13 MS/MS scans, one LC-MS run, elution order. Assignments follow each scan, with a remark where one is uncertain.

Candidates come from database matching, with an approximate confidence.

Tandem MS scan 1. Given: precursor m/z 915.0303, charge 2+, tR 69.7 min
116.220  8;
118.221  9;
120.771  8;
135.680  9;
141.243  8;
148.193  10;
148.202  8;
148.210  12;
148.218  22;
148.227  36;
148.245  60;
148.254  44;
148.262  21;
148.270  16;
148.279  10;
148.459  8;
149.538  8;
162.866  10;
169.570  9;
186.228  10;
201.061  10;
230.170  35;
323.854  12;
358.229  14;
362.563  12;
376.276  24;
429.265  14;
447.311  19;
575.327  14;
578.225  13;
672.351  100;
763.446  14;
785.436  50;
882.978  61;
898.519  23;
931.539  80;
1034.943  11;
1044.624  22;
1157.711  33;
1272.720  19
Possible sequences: {"(+229.16)-GAAQN(+0.98)IIPASTGAAK(+229.16)": "95%"}
Bonds covered: 8 of 14; Protein: Glyceraldehyde-3-phosphate dehydrogenase (GAPDH, Q9N2D5); Taxon: Felis catus; Stretches of unproven order: G1-A2, Q4-N5, P8-A9, S10-A13
Fragment ions:
whole tag	230.170
b2	358.229
y1	376.276
b3	429.265
y2	447.311
b5	672.351
y6	763.446
b6	785.436
b7	898.519
y8	931.539
y9	1044.624
y10	1157.711

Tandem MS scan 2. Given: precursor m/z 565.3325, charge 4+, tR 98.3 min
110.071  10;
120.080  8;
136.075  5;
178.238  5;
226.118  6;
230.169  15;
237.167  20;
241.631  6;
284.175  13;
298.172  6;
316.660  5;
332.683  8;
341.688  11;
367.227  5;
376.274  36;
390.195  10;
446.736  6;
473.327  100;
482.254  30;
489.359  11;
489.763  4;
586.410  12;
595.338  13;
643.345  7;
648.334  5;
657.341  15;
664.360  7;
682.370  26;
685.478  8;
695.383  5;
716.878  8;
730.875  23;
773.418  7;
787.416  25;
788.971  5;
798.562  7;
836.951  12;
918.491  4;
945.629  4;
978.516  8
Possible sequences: {"(+229.16)-HDISPQAPTHFLVIPK(+229.16)": "99%"}
Bonds covered: 11 of 15; Cleavage: one end was not made by the enzyme; Stretches of unproven order: P5-A7, P8-H10
Fragment ions:
imm. H	110.071
imm. F	120.080
internal PQ	226.118
whole tag	230.169
y2++	237.167
b2++	241.631
b3++	298.172
b4-H2O++	332.683
b4++	341.688
b1	367.227
y1	376.274
y2	473.327
b2	482.254
b7++	489.763
y3	586.410
b3	595.338
b10-H2O++	648.334
b10++	657.341
b4-H2O	664.360
b4	682.370
y4	685.478
internal PTHFLV	695.383
b11++	730.875
b12++	787.416
y12++	788.971
y5	798.562
b13++	836.951
y6	945.629
b7	978.516

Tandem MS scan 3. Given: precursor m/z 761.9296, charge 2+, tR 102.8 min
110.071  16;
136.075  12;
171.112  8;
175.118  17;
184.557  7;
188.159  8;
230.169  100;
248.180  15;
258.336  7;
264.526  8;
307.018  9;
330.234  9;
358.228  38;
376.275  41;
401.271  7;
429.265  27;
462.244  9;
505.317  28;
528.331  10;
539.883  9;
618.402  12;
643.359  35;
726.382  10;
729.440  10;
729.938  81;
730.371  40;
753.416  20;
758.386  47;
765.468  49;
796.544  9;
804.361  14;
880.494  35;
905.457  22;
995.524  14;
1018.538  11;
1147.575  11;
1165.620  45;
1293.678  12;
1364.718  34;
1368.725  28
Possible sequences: {"(+229.16)-QAVDDFIEK(+229.16)": "99%"}
Bonds covered: 8 of 8; Protein: 6-phosphogluconate dehydrogenase, decarboxylating (PGD, A0ABI8A0Y7); Taxon: Felis catus; Cleavage: one end was not made by the enzyme; Stretches of unproven order: none
Fragment ions:
internal AV	171.112
whole tag	230.169
a1	330.234
b1	358.228
y1	376.275
a2	401.271
b2	429.265
y2	505.317
b3	528.331
y3	618.402
b4	643.359
precursor-NH3++	753.416
b5	758.386
y4	765.468
y5	880.494
b6	905.457
y6	995.524
b7	1018.538
b8	1147.575
y8	1165.620

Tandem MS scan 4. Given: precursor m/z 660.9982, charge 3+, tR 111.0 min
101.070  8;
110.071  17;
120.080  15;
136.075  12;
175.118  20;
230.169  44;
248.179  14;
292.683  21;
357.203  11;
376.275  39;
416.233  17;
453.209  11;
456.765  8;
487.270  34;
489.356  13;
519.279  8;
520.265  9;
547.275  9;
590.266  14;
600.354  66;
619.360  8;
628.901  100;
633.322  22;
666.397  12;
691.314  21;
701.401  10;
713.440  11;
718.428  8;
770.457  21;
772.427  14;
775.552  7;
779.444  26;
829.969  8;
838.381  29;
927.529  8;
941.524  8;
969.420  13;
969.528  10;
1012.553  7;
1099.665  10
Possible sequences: {"(+229.16)-ADAILGNQMFTHYDR": "99%"}
Bonds covered: 11 of 14; Cleavage: one end was not made by the enzyme; Stretches of unproven order: A1-D2, N7-Q8, Y13-D14
Fragment ions:
imm. Q	101.070
imm. H	110.071
imm. F	120.080
imm. Y	136.075
y1	175.118
whole tag	230.169
b2	416.233
y3	453.209
b3	487.270
y4	590.266
b4	600.354
y5	691.314
b5	713.440
b6	770.457
y6	838.381
y7	969.420
b8	1012.553

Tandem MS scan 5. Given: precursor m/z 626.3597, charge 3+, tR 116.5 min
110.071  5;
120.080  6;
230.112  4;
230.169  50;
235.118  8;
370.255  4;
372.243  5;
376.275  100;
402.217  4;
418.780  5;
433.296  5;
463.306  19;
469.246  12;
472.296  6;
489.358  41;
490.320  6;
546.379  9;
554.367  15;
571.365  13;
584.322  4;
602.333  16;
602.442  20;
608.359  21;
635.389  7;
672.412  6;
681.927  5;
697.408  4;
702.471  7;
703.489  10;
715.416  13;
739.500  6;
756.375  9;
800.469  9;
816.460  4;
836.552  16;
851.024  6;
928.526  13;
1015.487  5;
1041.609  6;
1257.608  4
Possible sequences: {"(+229.16)-GDVTITN(+0.98)DGATILK(+229.16)": "90%"}
Bonds covered: 8 of 13; Stretches of unproven order: G1-D2, V3-T4, N7-A10
Fragment ions:
internal GAT	230.112
whole tag	230.169
y1	376.275
b2	402.217
y2	489.358
b4-H2O	584.322
b4	602.333
y3	602.442
b5-H2O	697.408
y4	703.489
b5	715.416
b6	816.460
b11-H2O	1257.608

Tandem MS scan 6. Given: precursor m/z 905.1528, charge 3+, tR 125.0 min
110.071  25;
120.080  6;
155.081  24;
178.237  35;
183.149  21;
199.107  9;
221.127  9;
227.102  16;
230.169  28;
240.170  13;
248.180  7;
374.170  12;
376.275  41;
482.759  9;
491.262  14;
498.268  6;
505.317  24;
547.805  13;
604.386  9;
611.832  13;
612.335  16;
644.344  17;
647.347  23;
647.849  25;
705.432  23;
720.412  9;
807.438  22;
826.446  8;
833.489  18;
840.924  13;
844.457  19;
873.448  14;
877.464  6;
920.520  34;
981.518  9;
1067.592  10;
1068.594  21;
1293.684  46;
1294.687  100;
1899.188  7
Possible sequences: {"(+229.16)-EGLDISHLQAQEELLSSQEK(+229.16) picked at isotope +1": "98%"}
Bonds covered: 11 of 19; Protein: Solute carrier family 12 member 2 (SLC12A2, A0ABI7YV03); Taxon: Felis catus; Stretches of unproven order: E1-D4, I5-S6, Q11-L14, S17-Q18
Fragment ions:
imm. H	110.071
whole tag	230.169
y1	376.275
b7++	491.262
y2	505.317
b8++	547.805
b9++	611.832
b9++ M+1	612.335
b4	644.344
b10++	647.347
b10++ M+1	647.849
y4	720.412
y5	807.438
b6-H2O	826.446
b6	844.457
y6	920.520
b7	981.518
b10	1293.684
b10 M+1	1294.687

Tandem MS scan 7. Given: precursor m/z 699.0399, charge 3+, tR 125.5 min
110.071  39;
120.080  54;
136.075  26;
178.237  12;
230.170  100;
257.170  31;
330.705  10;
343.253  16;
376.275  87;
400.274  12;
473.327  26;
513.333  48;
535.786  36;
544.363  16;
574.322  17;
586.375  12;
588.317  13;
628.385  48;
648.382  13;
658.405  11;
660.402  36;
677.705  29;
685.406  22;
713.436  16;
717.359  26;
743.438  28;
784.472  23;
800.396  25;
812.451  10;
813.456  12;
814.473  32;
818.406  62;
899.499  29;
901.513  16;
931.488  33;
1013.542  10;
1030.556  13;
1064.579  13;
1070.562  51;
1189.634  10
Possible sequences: {"(+229.16)-LGLN(+0.98)GVDNGFAM(+15.99)FHK(+229.16)": "98%"}
Bonds covered: 11 of 14; Protein: Acyl-coenzyme A oxidase (ACOX3, A0ABI7Z2U2); Taxon: Felis catus; Stretches of unproven order: L3-N4, F10-M12
Fragment ions:
imm. H	110.071
imm. F	120.080
whole tag	230.170
y2++	257.170
y3++	330.705
b1	343.253
y1	376.275
b2	400.274
y2	513.333
b4	628.385
y3	660.402
precursor-CH4SO+++	677.705
b5	685.406
y4-CH4SO	743.438
b6	784.472
y5-CH4SO	814.473
b7	899.499
b8	1013.542
b9	1070.562

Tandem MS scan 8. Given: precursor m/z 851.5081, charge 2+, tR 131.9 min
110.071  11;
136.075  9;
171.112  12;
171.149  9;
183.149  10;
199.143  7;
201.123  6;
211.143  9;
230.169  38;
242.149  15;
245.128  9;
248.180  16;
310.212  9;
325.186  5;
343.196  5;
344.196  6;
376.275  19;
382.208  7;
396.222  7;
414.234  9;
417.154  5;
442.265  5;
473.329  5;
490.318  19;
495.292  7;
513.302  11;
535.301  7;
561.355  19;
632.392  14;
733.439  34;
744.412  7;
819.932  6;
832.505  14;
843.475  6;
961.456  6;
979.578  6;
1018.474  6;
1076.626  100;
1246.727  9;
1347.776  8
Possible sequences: {"VAALTGLPFVTAANK(+229.16)": "99%"}
Bonds covered: 13 of 14; Protein: Fumarate hydratase, mitochondrial (FH, A0ABI7WHS5); Taxon: Felis catus; Stretches of unproven order: V1-A2
Fragment ions:
b2	171.112
internal LP-CO	183.149
internal VT	201.123
internal LP	211.143
whole tag	230.169
b3	242.149
internal PF	245.128
internal ALTG	343.196
internal PFV	344.196
y1	376.275
y2	490.318
b6-H2O	495.292
b6	513.302
y3	561.355
y4	632.392
y5	733.439
y6	832.505
y7	979.578
y8	1076.626
y10	1246.727
y11	1347.776

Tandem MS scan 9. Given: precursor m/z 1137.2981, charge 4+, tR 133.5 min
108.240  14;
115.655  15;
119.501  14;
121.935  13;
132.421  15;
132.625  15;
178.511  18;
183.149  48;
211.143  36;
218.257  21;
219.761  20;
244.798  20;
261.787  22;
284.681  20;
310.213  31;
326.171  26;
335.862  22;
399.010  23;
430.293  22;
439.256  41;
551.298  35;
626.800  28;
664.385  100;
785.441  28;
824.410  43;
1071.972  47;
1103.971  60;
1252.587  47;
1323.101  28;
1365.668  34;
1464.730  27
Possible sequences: {"(+229.16)-YASIC(+57.02)QQN(+0.98)GLVPIVEPEVLPDGDHDM(+15.99)EHC(+57.02)QYVTEK(+229.16)": "55%"}
Fragment ions:
internal LVP	310.213
internal VEP	326.171
internal PIVE	439.256
b3	551.298
b4	664.385
b5	824.410
b9	1252.587
b10	1365.668
b11	1464.730

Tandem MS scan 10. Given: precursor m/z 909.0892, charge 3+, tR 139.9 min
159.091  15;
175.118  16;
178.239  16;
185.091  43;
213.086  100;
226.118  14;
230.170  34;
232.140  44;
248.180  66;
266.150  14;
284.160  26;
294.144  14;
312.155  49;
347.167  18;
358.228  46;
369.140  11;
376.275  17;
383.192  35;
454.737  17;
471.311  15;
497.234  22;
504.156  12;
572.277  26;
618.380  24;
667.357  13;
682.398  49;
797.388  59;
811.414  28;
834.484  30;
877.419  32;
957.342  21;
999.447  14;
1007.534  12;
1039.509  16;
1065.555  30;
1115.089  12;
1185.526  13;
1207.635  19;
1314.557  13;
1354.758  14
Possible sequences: {"(+229.16)-QPPDSGPMC(+57.02)DLLWSDPQPQN(+0.98)GR": "99%"}
Bonds covered: 12 of 21; Protein: Serine/threonine-protein phosphatase (PPP5C, A0ABI8A694); Taxon: Felis catus; Stretches of unproven order: P2-D4, S5-G6, P7-M8, C9-D10, S14-D15, P16-Q17, P18-Q19
Fragment ions:
imm. W	159.091
y1	175.118
whole tag	230.170
y2	232.140
y3	347.167
b1	358.228
internal PMC(+57.02)D	504.156
y5	572.277
b4	667.357
y7	797.388
b6	811.414
y9	999.447
b8	1039.509
y10	1185.526
b10	1314.557

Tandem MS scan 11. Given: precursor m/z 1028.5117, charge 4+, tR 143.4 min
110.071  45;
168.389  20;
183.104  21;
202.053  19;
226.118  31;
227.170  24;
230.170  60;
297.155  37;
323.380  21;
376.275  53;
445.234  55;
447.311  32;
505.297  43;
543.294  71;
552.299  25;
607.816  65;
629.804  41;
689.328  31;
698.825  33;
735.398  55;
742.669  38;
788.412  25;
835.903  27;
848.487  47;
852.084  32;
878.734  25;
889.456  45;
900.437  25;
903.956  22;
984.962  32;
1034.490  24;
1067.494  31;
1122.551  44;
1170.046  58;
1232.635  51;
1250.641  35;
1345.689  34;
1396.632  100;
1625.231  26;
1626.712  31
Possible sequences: {"(+229.16)-AIVDC(+57.02)GFEHPSEVQHEC(+57.02)IPQAILGMDVLC(+57.02)QAK(+229.16) picked at isotope +1": "45%", "(+229.16)-AIVDC(+57.02)GFEHPSEVQ(+0.98)HEC(+57.02)IPQAILGMDVLC(+57.02)QAK(+229.16)": "40%"}
The extra dalton could be deamidation or an isotope peak.
Fragment ions, assuming the first:
imm. H	110.071
whole tag	230.170
internal PQA	297.155
y1	376.275
y2	447.311
b9++	629.804
y4	735.398
b5	788.412
b13++	835.903
y5	848.487
b21+++	878.734
y9-H2O	1232.635
y9	1250.641

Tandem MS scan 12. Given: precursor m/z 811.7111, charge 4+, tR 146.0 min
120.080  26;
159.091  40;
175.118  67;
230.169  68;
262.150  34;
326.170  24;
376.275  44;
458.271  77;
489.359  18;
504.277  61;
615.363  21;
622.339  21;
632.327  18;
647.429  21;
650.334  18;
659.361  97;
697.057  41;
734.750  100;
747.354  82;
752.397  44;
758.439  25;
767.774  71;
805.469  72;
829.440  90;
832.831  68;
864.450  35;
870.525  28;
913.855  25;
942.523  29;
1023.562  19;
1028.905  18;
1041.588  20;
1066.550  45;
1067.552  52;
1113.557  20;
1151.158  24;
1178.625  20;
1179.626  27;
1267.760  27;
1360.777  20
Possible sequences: {"(+229.16)-C(+57.02)LEN(+0.98)GNLK(+229.16)DK(+229.16)DILVLPLDLTDR picked at isotope +1": "90%"}
Bonds covered: 10 of 21; Protein: Dehydrogenase/reductase 7 (DHRS7, A0ABI7ZCS0); Taxon: Felis catus; Stretches of unproven order: C1-E3, G5-D9, K10-D11, P16-D18, L19-D21
Fragment ions:
y1	175.118
whole tag	230.169
internal PLD	326.170
y4	504.277
b3	632.327
b11+++	659.361
b12+++	697.057
b13+++	734.750
b4	747.354
b9++	752.397
b14+++	767.774
b15+++	805.469
y7	829.440
y18+++	832.831
y13++	870.525
b18+++	913.855
y8	942.523
y9	1041.588
b14++	1151.158
y11	1267.760

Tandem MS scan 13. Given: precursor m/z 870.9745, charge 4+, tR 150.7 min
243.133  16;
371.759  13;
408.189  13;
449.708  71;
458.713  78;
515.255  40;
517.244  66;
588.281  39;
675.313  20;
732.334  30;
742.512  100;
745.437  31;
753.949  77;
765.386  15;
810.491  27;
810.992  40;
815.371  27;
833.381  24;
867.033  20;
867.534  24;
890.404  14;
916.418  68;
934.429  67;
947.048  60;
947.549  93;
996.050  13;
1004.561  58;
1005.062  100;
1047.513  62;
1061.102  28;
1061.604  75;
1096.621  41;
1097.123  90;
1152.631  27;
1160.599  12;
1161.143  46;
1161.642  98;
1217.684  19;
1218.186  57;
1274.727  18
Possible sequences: {"(+229.16)-DGN(+0.98)ASGTTLLEALDC(+57.02)ILPPTRPTDK(+229.16)PLR": "95%"}
Bonds covered: 16 of 27; Protein: Elongation factor 1-alpha 1 (EEF1A1, Q66RN5); Taxon: Felis catus; Stretches of unproven order: D1-N3, P18-D24, K25-R28
Fragment ions:
internal LE	243.133
y4++	371.759
b3	517.244
b4	588.281
b5	675.313
b6	732.334
y4	742.512
y11-NH3++	745.437
y11++	753.949
y12++	810.491
y12++ M+1	810.992
b7-H2O	815.371
b7	833.381
y13++	867.033
y13++ M+1	867.534
b8-H2O	916.418
b8	934.429
y14++	947.048
y14++ M+1	947.549
y15-NH3++	996.050
y15++	1004.561
y15++ M+1	1005.062
b9	1047.513
y16++	1061.102
y17++	1096.621
y17++ M+1	1097.123
y18-NH3++	1152.631
b10	1160.599
y18++	1161.143
y18++ M+1	1161.642
y19++	1217.684

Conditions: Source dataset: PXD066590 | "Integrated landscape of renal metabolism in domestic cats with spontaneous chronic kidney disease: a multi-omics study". Species: Felis catus. Sample conditions: material: kidney cortex. The proteins underwent trypsin digestion. Analysis was carried out on Orbitrap Fusion Lumos.